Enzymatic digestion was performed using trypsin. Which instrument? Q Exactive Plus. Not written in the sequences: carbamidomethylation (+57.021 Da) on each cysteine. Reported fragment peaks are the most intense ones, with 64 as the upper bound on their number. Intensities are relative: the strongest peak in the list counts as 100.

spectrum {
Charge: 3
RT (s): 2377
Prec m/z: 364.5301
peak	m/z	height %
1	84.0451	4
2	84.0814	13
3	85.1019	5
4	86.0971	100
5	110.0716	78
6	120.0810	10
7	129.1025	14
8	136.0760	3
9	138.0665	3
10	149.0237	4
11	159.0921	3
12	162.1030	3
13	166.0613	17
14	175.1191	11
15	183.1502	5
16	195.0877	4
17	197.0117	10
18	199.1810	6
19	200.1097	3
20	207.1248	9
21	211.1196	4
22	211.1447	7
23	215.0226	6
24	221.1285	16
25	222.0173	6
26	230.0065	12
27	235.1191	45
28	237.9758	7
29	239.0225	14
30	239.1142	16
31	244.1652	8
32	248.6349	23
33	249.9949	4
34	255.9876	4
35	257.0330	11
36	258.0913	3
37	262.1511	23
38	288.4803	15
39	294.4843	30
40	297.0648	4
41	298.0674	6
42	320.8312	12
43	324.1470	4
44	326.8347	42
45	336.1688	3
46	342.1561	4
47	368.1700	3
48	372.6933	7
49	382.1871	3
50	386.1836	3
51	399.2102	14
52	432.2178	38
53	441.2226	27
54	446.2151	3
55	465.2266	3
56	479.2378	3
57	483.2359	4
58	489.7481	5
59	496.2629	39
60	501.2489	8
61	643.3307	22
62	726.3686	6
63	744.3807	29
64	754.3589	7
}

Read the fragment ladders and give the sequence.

Precursor m/z = 364.5301, charge = 3+, neutral mass = 1090.568 Da.

y series | from C-terminus | start H2O + H+ (19.018):
y1 175.1191: +156.1013 = R
y2 262.1511: +87.0320 = S
y3 399.2102: +137.0591 = H
y4 496.2629: +97.0527 = P
y5 643.3307: +147.0678 = F
y6 744.3807: +101.0500 = T
From the last y ion to the whole peptide (MH+): 347.20 = a stretch that the mass alone does not identify

That gives <347.20>TFPHSR; these steps do not settle the rest.

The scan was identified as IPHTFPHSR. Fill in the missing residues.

- IPH: calculated 347.196, observed 347.20
The peptide's calculated mass is 1090.567 Da.

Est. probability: 0.99
Peak identities:
m/z 86.0971: imm(L/I)
m/z 110.0716: imm(H)
m/z 120.0810: imm(F)
m/z 175.1191: y1
m/z 183.1502: a2
m/z 200.1097: y3 2+
m/z 207.1248: int. PH-CO
m/z 211.1196: int. HT-CO
m/z 211.1447: b2
m/z 235.1191: int. PH
m/z 239.1142: int. HT
m/z 248.6349: y4 2+
m/z 262.1511: y2
m/z 294.4843: y7 3+
m/z 326.8347: y8 3+
m/z 336.1688: int. PHT
m/z 368.1700: int. HTF-H2O
m/z 372.6933: y6 2+
m/z 382.1871: y3-NH3
m/z 386.1836: int. HTF
m/z 399.2102: y3
m/z 432.2178: y7-H2O 2+
m/z 441.2226: y7 2+
m/z 479.2378: y4-NH3
m/z 483.2359: int. PHTF
m/z 489.7481: y8 2+
m/z 496.2629: y4
m/z 643.3307: y5
m/z 726.3686: y6-H2O
m/z 744.3807: y6